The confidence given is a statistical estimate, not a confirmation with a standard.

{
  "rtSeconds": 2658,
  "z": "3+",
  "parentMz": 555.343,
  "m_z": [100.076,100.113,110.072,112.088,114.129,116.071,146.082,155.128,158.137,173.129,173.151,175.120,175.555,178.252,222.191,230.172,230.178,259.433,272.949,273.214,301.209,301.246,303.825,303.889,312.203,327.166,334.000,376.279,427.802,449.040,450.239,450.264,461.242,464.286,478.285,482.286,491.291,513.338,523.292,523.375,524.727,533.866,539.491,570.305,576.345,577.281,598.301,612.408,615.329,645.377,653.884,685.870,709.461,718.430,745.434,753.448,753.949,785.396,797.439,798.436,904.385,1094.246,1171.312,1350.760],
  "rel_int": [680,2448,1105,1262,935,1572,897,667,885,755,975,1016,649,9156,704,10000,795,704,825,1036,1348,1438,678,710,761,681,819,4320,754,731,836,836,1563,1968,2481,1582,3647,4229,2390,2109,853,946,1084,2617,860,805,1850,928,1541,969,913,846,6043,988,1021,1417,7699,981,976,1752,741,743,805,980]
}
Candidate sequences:
* [+229.1629]-AC[+57.0215]HK[+229.1629]PVHK[+229.1629], probability 0.99
PTMs: a TMT 6/10/11-plex tag on the N-terminus, carbamidomethylation on C2, a TMT 6/10/11-plex tag on K4 and a TMT 6/10/11-plex tag on K8 | Monoisotopic mass: 1662.9961 Da | Intensity explained: 36% | Bonds covered: 7 of 7 | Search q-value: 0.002 | Organism: Desulfitobacterium hafniense | Termini: one end was not made by the enzyme | Order not shown by the fragments: none
Peak assignments:
110.072	imm. H
230.172	cleaved tag
273.214	a1
301.209	b1
376.279	y1
461.242	b2
478.285	b4^2
513.338	y2
533.866	y5^2
570.305	a3
576.345	b6^2
598.301	b3
612.408	y3
709.461	y4

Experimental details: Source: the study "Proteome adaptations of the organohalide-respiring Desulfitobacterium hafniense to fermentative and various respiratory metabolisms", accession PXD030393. Derived from Desulfitobacterium hafniense DCB-2. Conditions of this sample: strain: DCB-2; material: cells; extract: OFF-Gel peptide fraction; fraction: 12. enzyme=trypsin. Note that the data were acquired on Orbitrap Fusion Lumos with HCD fragmentation.